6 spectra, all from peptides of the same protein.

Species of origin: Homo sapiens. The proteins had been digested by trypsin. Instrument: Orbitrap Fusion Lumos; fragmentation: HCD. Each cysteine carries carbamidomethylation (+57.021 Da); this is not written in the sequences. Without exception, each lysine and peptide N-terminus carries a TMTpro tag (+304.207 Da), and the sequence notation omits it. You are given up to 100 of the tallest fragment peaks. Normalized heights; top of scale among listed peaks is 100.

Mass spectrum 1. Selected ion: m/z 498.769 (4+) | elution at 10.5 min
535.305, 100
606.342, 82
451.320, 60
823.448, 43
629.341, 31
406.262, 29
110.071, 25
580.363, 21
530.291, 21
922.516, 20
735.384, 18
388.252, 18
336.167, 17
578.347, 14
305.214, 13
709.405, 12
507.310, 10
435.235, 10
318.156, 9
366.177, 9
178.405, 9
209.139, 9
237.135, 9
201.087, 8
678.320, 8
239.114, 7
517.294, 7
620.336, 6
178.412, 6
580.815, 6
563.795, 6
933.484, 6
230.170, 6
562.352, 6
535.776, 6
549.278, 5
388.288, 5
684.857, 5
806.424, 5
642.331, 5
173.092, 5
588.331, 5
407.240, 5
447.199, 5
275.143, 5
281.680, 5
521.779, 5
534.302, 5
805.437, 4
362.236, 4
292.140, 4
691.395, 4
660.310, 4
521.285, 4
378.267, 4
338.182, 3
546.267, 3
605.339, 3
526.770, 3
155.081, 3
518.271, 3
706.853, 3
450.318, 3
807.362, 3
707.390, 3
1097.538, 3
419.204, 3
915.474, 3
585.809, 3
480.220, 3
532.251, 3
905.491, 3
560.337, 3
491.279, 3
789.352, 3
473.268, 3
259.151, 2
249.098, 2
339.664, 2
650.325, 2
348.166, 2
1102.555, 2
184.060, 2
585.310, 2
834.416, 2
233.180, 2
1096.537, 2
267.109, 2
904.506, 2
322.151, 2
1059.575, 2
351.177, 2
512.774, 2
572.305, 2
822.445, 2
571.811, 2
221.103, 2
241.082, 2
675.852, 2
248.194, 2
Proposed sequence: TEAEPTHVNEEK (prob. 0.99)
Peak labels: 451.320 -> y1 | 580.363 -> y2 | 709.405 -> y3 | 823.448 -> y4 | 922.516 -> y5 | 1059.575 -> y6 | 530.291 -> y6++ | 580.815 -> y7++ | 629.341 -> y8++ | 406.262 -> b1 | 535.305 -> b2 | 606.342 -> b3 | 735.384 -> b4 | 933.484 -> b6 | 535.776 -> b7++ | 585.310 -> b8++ | 642.331 -> b9++ | 706.853 -> b10++ | 562.352 -> y2-H2O | 281.680 -> y2-H2O++ | 691.395 -> y3-H2O | 805.437 -> y4-H2O | 806.424 -> y4-NH3 | 904.506 -> y5-H2O | 905.491 -> y5-NH3 | 521.285 -> y6-H2O++ | 521.779 -> y6-NH3++ | 571.811 -> y7-H2O++ | 572.305 -> y7-NH3++ | 620.336 -> y8-H2O++ | 684.857 -> y9-H2O++ | 517.294 -> b2-H2O | 588.331 -> b3-H2O | 915.474 -> b6-H2O | 526.770 -> b7-H2O++ | 378.267 -> a1 | 507.310 -> a2 | 578.347 -> a3 | 707.390 -> a4 | 173.092 -> int EA-CO | 201.087 -> int EA | 209.139 -> int HV-CO | 221.103 -> int TH-H2O | 237.135 -> int HV | 239.114 -> int TH | 318.156 -> int PTH-H2O | 336.167 -> int PTH | 338.182 -> int THV | 351.177 -> int HVN | 435.235 -> int PTHV | 480.220 -> int HVNE | 549.278 -> int PTHVN | 678.320 -> int PTHVNE | 110.071 -> imm(H) | 305.214 -> tag ion | 585.809 -> b8++ isotope

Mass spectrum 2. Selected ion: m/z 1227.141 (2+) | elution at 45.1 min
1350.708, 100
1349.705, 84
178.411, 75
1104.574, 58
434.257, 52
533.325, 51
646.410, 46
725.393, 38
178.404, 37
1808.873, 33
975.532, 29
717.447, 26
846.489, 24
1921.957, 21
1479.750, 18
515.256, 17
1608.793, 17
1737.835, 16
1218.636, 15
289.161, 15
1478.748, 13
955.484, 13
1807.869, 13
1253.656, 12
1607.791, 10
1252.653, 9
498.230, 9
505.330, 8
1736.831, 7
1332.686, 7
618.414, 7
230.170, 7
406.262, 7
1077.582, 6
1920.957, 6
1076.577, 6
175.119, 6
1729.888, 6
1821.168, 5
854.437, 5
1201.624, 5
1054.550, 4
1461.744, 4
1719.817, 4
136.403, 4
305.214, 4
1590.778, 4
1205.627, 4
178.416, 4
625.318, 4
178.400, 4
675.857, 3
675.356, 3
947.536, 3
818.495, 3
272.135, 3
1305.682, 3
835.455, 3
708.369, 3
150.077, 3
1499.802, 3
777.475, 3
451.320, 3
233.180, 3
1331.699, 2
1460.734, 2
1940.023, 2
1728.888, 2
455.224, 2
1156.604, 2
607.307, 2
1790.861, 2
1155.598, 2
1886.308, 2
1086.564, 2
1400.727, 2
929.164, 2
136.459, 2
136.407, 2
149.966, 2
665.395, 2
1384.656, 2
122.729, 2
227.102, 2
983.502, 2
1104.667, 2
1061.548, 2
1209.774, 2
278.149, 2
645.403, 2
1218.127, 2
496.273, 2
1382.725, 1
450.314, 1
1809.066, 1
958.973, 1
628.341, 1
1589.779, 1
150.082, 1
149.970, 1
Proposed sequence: EVIAEEEPPTVTEPLPENR (prob. 0.99)
Peak labels: 175.119 -> y1 | 289.161 -> y2 | 515.256 -> y4 | 628.341 -> y5 | 725.393 -> y6 | 854.437 -> y7 | 955.484 -> y8 | 1054.550 -> y9 | 1155.598 -> y10 | 1252.653 -> y11 | 1349.705 -> y12 | 675.356 -> y12++ | 1478.748 -> y13 | 1607.791 -> y14 | 1736.831 -> y15 | 1807.869 -> y16 | 1920.957 -> y17 | 434.257 -> b1 | 533.325 -> b2 | 646.410 -> b3 | 717.447 -> b4 | 846.489 -> b5 | 975.532 -> b6 | 1104.574 -> b7 | 1201.624 -> b8 | 1728.888 -> b13 | 272.135 -> y2-NH3 | 498.230 -> y4-NH3 | 708.369 -> y6-NH3 | 1331.699 -> y12-H2O | 1332.686 -> y12-NH3 | 1460.734 -> y13-H2O | 1589.779 -> y14-H2O | 1590.778 -> y14-NH3 | 1719.817 -> y15-NH3 | 1086.564 -> b7-H2O | 406.262 -> a1 | 505.330 -> a2 | 618.414 -> a3 | 818.495 -> a5 | 947.536 -> a6 | 1076.577 -> a7 | 1218.127 -> p-H2O++ | 1218.636 -> p-NH3++ | 227.102 -> int EP | 496.273 -> int PPTVT | 625.318 -> int PPTVTE | 305.214 -> tag ion | 675.857 -> y12++ isotope | 1077.582 -> a7 isotope | 1156.604 -> y10 isotope | 1253.656 -> y11 isotope | 1350.708 -> y12 isotope | 1479.750 -> y13 isotope | 1608.793 -> y14 isotope

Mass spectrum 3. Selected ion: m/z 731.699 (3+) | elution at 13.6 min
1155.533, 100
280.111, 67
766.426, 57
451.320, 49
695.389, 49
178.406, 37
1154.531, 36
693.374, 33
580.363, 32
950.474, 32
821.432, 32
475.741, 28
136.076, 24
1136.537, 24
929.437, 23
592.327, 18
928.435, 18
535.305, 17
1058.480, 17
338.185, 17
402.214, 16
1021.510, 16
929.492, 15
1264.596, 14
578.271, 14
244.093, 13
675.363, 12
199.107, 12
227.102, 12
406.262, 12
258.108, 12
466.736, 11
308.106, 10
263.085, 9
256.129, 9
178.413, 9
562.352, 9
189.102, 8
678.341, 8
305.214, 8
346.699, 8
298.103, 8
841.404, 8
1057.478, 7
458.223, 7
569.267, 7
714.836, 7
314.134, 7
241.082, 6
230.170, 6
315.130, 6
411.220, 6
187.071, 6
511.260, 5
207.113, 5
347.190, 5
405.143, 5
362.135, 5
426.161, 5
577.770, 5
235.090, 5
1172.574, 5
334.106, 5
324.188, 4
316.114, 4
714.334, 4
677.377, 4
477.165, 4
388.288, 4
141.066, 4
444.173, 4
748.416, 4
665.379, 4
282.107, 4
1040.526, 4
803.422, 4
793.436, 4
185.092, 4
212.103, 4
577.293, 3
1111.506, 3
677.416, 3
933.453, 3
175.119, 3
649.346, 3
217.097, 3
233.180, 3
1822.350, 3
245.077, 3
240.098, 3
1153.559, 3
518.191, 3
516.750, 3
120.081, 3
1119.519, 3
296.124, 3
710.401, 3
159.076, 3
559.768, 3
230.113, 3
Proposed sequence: TEGTQEADQYADEK (prob. 0.99)
Peak labels: 451.320 -> y1 | 580.363 -> y2 | 695.389 -> y3 | 766.426 -> y4 | 929.492 -> y5 | 1172.574 -> y7 | 406.262 -> b1 | 535.305 -> b2 | 592.327 -> b3 | 693.374 -> b4 | 821.432 -> b5 | 950.474 -> b6 | 1021.510 -> b7 | 1136.537 -> b8 | 1264.596 -> b9 | 562.352 -> y2-H2O | 677.377 -> y3-H2O | 748.416 -> y4-H2O | 1040.526 -> y6-NH3 | 675.363 -> b4-H2O | 803.422 -> b5-H2O | 933.453 -> b6-NH3 | 1119.519 -> b8-NH3 | 665.379 -> a4 | 793.436 -> a5 | 141.066 -> int GT-H2O | 159.076 -> int GT | 187.071 -> int EG | 212.103 -> int TQ-H2O | 230.113 -> int TQ | 240.098 -> int QE-H2O | 244.093 -> int DQ | 245.077 -> int DE | 258.108 -> int QE | 298.103 -> int EAD-H2O | 315.130 -> int ADQ | 316.114 -> int EAD | 444.173 -> int QEAD | 136.076 -> imm(Y) | 305.214 -> tag ion

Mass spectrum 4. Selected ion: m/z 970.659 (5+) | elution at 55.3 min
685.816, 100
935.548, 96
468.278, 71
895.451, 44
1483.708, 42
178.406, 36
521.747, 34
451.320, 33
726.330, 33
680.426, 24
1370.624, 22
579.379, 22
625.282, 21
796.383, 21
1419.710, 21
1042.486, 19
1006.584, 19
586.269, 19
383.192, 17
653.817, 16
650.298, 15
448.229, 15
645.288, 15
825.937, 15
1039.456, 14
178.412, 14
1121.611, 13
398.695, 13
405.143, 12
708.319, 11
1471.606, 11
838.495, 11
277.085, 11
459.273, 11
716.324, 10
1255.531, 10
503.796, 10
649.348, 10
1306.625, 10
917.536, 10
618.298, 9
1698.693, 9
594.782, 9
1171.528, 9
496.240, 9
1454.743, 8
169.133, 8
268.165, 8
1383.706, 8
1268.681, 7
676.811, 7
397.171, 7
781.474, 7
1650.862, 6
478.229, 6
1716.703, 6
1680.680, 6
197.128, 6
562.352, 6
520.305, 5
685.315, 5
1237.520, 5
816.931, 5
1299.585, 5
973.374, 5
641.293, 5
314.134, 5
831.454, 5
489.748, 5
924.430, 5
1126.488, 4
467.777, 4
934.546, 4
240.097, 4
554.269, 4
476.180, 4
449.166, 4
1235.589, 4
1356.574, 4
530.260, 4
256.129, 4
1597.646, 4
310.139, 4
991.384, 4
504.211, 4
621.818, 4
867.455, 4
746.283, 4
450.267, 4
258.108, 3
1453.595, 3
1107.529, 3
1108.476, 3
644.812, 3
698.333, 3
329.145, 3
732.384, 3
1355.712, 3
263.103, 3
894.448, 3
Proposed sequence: SQEM(ox)VM(ox)EQAIPPDSVETPTDSETDGSTPVADFDAPGTTQK (prob. 0.99)
Peak labels: 451.320 -> y1 | 579.379 -> y2 | 680.426 -> y3 | 781.474 -> y4 | 838.495 -> y5 | 935.548 -> y6 | 468.278 -> y6++ | 1006.584 -> y7 | 503.796 -> y7++ | 1121.611 -> y8 | 1268.681 -> y9 | 1383.706 -> y10 | 1454.743 -> y11 | 1650.862 -> y13 | 825.937 -> y13++ | 520.305 -> b2 | 649.348 -> b3 | 796.383 -> b4 | 895.451 -> b5 | 1042.486 -> b6 | 1171.528 -> b7 | 1299.585 -> b8 | 1370.624 -> b9 | 1483.708 -> b10 | 562.352 -> y2-NH3 | 917.536 -> y6-H2O | 459.273 -> y6-H2O++ | 816.931 -> y13-H2O++ | 867.455 -> y14-H2O++ | 732.384 -> b4-CH4SO | 831.454 -> b5-CH4SO | 1107.529 -> b7-CH4SO | 1235.589 -> b8-CH4SO | 1306.625 -> b9-CH4SO | 1419.710 -> b10-CH4SO | 169.133 -> int PV-CO | 197.128 -> int PV | 240.097 -> int QE-H2O | 256.129 -> int PGT | 258.108 -> int QE | 263.103 -> int DF | 268.165 -> int PVA | 277.085 -> int EM(ox) | 310.139 -> int PPD | 314.134 -> int PTD | 329.145 -> int EQA | 383.192 -> int PVAD | 397.171 -> int PPDS | 405.143 -> int QEM(ox) | 449.166 -> int ADFD | 476.180 -> int M(ox)EQA | 496.240 -> int PPDSV | 504.211 -> int QEM(ox)V | 530.260 -> int PVADF | 625.282 -> int PPDSVE | 645.288 -> int PVADFD

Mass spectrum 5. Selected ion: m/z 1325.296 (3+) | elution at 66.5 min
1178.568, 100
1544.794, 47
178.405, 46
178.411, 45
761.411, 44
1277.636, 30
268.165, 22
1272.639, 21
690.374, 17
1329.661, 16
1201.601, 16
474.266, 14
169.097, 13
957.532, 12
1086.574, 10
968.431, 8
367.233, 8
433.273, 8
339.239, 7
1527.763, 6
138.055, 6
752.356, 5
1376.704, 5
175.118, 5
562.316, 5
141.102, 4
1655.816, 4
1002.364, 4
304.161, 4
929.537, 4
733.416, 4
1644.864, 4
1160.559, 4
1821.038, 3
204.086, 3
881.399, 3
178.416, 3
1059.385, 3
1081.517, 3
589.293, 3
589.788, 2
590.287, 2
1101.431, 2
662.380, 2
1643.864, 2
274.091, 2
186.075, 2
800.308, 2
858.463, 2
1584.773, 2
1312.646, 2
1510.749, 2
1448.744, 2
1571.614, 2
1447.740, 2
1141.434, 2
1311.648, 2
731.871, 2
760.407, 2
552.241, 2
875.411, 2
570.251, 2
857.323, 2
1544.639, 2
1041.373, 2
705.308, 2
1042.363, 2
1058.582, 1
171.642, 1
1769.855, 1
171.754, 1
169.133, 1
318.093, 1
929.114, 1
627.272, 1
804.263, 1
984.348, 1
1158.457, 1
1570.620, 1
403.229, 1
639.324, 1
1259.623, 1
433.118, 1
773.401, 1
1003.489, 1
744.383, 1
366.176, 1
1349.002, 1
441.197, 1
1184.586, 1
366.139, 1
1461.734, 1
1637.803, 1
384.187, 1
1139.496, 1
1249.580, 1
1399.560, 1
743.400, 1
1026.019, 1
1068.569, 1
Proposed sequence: QEQAPVEDAGPTGANEDDSDVPAVVPLSEYDAVER (prob. 0.99)
Peak labels: 175.118 -> y1 | 304.161 -> y2 | 403.229 -> y3 | 474.266 -> y4 | 589.293 -> y5 | 752.356 -> y6 | 881.399 -> y7 | 968.431 -> y8 | 1081.517 -> y9 | 1178.568 -> y10 | 589.788 -> y10++ | 1277.636 -> y11 | 639.324 -> y11++ | 1376.704 -> y12 | 1447.740 -> y13 | 1544.794 -> y14 | 1643.864 -> y15 | 433.273 -> b1 | 562.316 -> b2 | 690.374 -> b3 | 761.411 -> b4 | 858.463 -> b5 | 957.532 -> b6 | 1086.574 -> b7 | 1201.601 -> b8 | 1272.639 -> b9 | 1329.661 -> b10 | 1527.763 -> b12 | 1584.773 -> b13 | 1655.816 -> b14 | 1769.855 -> b15 | 1160.559 -> y10-H2O | 1259.623 -> y11-H2O | 743.400 -> b4-H2O | 744.383 -> b4-NH3 | 1068.569 -> b7-H2O | 1311.648 -> b10-H2O | 1637.803 -> b14-H2O | 662.380 -> a3 | 733.416 -> a4 | 929.537 -> a6 | 1058.582 -> a7 | 141.102 -> int AP-CO | 169.097 -> int AP | 268.165 -> int APV | 318.093 -> int DDS | 367.233 -> int VPAV | 433.118 -> int DDSD | 441.197 -> int PVED | 570.251 -> int PTGANE | 705.308 -> int PLSEYD | 590.287 -> y10++ isotope | 1312.646 -> b10-H2O isotope | 1448.744 -> y13 isotope | 1644.864 -> y15 isotope

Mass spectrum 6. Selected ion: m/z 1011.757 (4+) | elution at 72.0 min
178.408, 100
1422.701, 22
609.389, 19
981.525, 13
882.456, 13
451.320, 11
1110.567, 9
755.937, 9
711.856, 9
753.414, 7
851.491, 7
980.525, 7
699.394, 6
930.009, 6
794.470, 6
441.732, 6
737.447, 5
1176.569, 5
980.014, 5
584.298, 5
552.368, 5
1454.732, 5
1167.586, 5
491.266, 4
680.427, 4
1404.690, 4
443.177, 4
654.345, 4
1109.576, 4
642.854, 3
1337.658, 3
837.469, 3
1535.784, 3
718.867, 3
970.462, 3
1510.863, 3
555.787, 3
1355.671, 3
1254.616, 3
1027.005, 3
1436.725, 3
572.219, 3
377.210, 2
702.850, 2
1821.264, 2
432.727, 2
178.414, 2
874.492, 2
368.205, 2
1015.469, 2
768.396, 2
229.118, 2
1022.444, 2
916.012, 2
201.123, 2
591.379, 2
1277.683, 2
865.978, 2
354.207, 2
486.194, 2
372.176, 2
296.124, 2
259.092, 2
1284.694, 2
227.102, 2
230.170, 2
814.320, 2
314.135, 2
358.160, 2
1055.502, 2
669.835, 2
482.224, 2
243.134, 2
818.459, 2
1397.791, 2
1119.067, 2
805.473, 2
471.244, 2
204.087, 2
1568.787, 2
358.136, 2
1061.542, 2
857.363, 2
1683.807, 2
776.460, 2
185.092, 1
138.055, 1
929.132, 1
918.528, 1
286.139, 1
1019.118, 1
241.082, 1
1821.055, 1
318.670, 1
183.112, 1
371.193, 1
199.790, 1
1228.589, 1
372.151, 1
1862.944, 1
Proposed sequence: TM(ox)TVEVEGSTVNDQQLEEVVLPSEEEGGGAGTK (prob. 0.99)
Peak labels: 451.320 -> y1 | 552.368 -> y2 | 609.389 -> y3 | 680.427 -> y4 | 737.447 -> y5 | 794.470 -> y6 | 851.491 -> y7 | 980.525 -> y8 | 1109.576 -> y9 | 1422.701 -> y12 | 711.856 -> y12++ | 1535.784 -> y13 | 768.396 -> y13++ | 654.345 -> b3 | 753.414 -> b4 | 882.456 -> b5 | 981.525 -> b6 | 1110.567 -> b7 | 1167.586 -> b8 | 1254.616 -> b9 | 1355.671 -> b10 | 1454.732 -> b11 | 1568.787 -> b12 | 1683.807 -> b13 | 591.379 -> y3-H2O | 776.460 -> y6-H2O | 1404.690 -> y12-H2O | 702.850 -> y12-H2O++ | 818.459 -> b5-CH4SO | 1337.658 -> b10-H2O | 1436.725 -> b11-H2O | 183.112 -> int TV-H2O | 185.092 -> int PS | 201.123 -> int TV | 229.118 -> int VE | 241.082 -> int EE-H2O | 243.134 -> int LE | 259.092 -> int EE | 286.139 -> int VEG | 296.124 -> int PSE-H2O | 314.135 -> int PSE | 358.136 -> int NDQ | 358.160 -> int EVE | 371.193 -> int QLE | 372.151 -> int DQQ | 372.176 -> int LEE | 443.177 -> int PSEE | 471.244 -> int LEEV | 486.194 -> int NDQQ | 572.219 -> int PSEEE

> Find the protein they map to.
A-kinase anchor protein 12 (AKAP12, Q02952).